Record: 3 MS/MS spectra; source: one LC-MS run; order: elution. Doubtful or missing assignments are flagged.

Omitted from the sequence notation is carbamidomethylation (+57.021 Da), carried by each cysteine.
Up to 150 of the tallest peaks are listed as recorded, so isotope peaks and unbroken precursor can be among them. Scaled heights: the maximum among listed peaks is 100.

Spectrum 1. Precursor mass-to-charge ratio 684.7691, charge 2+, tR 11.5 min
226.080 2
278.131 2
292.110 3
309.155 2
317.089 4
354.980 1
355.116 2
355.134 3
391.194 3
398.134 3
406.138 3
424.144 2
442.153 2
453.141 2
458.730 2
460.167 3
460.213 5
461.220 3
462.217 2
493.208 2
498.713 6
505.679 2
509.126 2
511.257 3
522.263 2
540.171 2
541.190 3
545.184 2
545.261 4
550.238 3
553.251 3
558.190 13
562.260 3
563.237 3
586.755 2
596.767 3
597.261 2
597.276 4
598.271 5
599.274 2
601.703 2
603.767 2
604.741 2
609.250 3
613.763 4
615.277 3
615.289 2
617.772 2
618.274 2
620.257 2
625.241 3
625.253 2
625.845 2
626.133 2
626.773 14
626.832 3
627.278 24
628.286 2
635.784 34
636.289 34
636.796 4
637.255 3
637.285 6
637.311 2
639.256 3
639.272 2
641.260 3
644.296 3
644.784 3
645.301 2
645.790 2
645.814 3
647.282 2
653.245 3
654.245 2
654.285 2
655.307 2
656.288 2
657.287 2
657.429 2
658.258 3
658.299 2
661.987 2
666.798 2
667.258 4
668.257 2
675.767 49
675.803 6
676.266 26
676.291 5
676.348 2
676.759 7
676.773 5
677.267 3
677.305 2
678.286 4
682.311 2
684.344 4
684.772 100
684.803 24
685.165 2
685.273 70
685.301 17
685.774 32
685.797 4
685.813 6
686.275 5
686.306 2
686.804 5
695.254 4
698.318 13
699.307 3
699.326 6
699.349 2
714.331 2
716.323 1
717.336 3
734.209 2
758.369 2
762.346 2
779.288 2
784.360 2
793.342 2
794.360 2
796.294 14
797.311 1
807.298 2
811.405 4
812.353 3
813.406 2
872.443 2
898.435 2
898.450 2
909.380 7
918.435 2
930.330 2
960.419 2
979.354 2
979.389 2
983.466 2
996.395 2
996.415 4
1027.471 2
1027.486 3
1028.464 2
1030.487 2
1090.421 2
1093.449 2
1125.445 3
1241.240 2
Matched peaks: 391.19 (y3), 558.19 (y4), 695.25 (y5), 796.29 (y6), 909.38 (y7), 996.42 (y8), 498.71 (y8^2), 1125.45 (y9), 563.24 (y9^2), 620.26 (y10^2), 460.17 (b4), 460.21 (y4-98), 597.28 (y5-98), 698.32 (y6-98), 779.29 (y6-17), 811.41 (y7-98), 898.44 (y8-98), 979.39 (y8-17), 1027.49 (y9-98), 226.08 (b2-18), 442.15 (b4-18), 656.29 (b6-18), 793.34 (b7-18), 635.78 (precursor-98^2), 675.77 (precursor-18^2), 684.77 (precursor^2), 461.22 (y4-98 13C), 636.29 (precursor-98^2 13C), 636.80 (precursor-98^2 13C2), 676.27 (precursor-18^2 13C), 685.27 (precursor^2 13C), 685.77 (precursor^2 13C2), 686.28 (precursor^2 13C3), 699.33 (y6-98 13C)
Top candidate: ENESLTHS(+79.97)TDR
ID confidence: highly likely, 95%
Mass error: -8.6 ppm
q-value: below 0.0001

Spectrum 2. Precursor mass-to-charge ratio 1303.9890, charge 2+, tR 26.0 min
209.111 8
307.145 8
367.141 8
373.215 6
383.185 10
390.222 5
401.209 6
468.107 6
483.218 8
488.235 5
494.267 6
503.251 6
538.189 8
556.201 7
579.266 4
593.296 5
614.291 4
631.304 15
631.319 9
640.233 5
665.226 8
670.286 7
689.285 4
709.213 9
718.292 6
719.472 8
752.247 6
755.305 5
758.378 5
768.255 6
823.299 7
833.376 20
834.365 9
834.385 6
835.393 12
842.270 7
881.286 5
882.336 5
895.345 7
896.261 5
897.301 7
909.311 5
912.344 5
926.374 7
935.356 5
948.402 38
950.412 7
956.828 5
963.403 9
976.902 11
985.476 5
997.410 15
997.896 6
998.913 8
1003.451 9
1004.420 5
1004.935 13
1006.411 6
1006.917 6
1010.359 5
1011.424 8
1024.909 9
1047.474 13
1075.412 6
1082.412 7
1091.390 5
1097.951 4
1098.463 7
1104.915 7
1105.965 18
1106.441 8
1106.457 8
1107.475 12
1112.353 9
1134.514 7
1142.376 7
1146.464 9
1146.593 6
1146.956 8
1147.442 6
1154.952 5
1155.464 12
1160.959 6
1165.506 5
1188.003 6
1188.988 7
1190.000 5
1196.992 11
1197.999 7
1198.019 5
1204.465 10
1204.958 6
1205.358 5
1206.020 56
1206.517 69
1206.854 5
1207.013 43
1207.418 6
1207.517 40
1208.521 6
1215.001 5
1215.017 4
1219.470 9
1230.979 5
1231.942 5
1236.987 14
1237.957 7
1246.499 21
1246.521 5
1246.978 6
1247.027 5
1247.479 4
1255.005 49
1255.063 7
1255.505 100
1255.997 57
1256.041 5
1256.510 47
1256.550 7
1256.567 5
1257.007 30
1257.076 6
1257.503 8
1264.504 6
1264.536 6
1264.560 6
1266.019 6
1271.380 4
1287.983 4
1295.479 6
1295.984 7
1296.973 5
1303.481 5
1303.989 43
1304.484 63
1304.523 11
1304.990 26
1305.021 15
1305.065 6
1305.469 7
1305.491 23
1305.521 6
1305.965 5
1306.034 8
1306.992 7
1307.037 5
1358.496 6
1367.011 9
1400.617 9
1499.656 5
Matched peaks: 631.32 (y5), 833.38 (y7), 948.40 (y8), 1047.47 (y9), 1134.51 (y10), 1400.62 (y12), 1499.66 (y13), 401.21 (b4), 614.29 (y5-17), 1246.52 (y11-17), 1154.95 (y20-98^2), 1219.47 (y21-98^2), 383.19 (b4-18), 752.25 (b7-98), 881.29 (b8-98), 1010.36 (b9-98), 882.34 (b16-98^2), 1255.01 (precursor-98^2), 1295.48 (precursor-17^2), 834.39 (y7 13C), 1255.51 (precursor-98^2 13C), 1256.00 (precursor-98^2 13C2), 1295.98 (precursor-17^2 13C)
Top candidate: AESIS(+79.97)S(+79.97)DEEVHESVDSDNQQNK
ID confidence: about even, 55%
Could also be: AES(+79.97)ISS(+79.97)DEEVHESVDSDNQQNK - less likely, 20%; AES(+79.97)IS(+79.97)SDEEVHESVDSDNQQNK - less likely, 20%
Positional isomers that this scan does not fully resolve.

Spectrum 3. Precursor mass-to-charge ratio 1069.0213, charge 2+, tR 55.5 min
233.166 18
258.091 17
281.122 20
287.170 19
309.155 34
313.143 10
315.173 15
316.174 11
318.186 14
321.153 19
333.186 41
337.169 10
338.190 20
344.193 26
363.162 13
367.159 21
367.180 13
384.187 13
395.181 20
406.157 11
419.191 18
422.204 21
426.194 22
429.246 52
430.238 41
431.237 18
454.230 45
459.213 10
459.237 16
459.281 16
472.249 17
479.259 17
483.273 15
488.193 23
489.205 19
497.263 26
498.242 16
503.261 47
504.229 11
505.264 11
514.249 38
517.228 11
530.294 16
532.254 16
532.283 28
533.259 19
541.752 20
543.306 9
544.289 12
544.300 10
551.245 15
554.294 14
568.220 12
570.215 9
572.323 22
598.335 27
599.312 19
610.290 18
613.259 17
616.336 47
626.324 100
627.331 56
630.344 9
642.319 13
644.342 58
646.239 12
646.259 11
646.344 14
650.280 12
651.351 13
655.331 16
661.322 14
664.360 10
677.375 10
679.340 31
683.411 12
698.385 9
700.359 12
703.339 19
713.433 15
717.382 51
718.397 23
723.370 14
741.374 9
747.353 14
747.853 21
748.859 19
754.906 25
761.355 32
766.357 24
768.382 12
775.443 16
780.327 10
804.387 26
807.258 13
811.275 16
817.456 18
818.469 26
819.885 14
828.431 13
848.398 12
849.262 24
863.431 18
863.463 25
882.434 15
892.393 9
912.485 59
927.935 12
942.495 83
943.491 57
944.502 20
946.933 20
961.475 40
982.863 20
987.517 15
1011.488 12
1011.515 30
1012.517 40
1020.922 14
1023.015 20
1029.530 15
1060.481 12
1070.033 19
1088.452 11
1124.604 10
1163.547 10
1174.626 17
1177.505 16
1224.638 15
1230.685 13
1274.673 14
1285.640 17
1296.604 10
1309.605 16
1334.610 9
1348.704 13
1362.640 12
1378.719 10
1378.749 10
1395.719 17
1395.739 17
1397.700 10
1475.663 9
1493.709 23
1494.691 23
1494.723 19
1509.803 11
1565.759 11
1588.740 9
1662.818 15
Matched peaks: 333.19 (y3), 430.24 (y4), 630.34 (y6), 717.38 (y7), 942.50 (y9), 1029.53 (y10), 1309.61 (y12), 1493.71 (y14), 747.35 (y14^2), 961.48 (y18^2), 384.19 (b5), 644.34 (b7), 828.43 (b9), 315.17 (y3-18), 700.36 (y7-17), 1011.52 (y10-18), 1012.52 (y10-17), 1124.60 (y11-18), 1395.72 (y14-98), 1475.66 (y14-18), 1588.74 (y15-18), 754.91 (y15-98^2), 912.49 (y18-98^2), 626.32 (b7-18), 723.37 (b8-18), 1177.51 (b12-18), 429.25 (int(PAFL)), 431.24 (y4 13C), 627.33 (b7-18 13C), 747.85 (y14^2 13C), 943.49 (y9 13C), 944.50 (y9 13C2), 1494.72 (y14 13C)
Top candidate: GGTPAFLPSS(+79.97)LSPQSSLPASR
ID confidence: about even, 50%
Could also be: GGTPAFLPSSLS(+79.97)PQSSLPASR - less likely, 35%; GGTPAFLPS(+79.97)SLSPQSSLPASR - less likely, 10%
Positional isomers that this scan does not fully resolve.

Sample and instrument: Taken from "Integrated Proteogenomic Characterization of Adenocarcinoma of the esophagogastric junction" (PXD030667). The sample is from Homo sapiens. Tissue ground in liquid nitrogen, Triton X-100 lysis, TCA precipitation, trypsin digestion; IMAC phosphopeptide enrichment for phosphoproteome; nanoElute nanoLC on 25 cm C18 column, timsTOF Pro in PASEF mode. Peptides were produced with trypsin as the protease.